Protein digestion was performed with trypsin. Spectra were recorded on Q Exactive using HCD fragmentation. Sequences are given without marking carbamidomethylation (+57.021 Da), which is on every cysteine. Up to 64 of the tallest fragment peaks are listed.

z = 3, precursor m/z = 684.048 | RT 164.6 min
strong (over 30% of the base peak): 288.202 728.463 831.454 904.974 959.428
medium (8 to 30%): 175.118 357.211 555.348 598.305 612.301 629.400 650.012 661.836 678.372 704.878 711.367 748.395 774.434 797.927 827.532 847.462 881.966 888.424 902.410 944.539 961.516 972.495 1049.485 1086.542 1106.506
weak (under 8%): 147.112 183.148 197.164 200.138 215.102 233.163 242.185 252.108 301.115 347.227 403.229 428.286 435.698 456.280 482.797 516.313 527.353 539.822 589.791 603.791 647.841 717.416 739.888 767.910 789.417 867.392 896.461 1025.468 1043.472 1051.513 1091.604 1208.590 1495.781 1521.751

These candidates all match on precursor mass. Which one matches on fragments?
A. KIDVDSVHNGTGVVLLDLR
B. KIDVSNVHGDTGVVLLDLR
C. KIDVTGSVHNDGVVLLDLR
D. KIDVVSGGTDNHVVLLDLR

Candidate D.

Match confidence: confident, 99%
Fragment annotation:
- y1+, 175.118
- internal DV, 215.102
- b2+, 242.185
- internal NH, 252.108
- y2+, 288.202
- b3+, 357.211
- y3+, 403.229
- a4+, 428.286
- b4+, 456.280
- y8++, 482.797
- y4+, 516.313
- a5+, 527.353
- y9++, 539.822
- b5+, 555.348
- b12-NH3++, 603.791
- b12++, 612.301
- y5+, 629.400
- b13++, 661.836
- prec-NH3+++, 678.372
- y13++, 704.878
- b14++, 711.367
- y6+, 728.463
- y14-NH3++, 739.888
- y14++, 748.395
- b15++, 767.910
- y15-NH3++, 789.417
- y15++, 797.927
- y7+, 827.532
- y16++, 847.462
- b17++, 881.966
- y17-NH3++, 896.461
- y17++, 904.974
- y18++, 961.516
- b10+, 972.495
- b11+, 1086.542
- y14+, 1495.781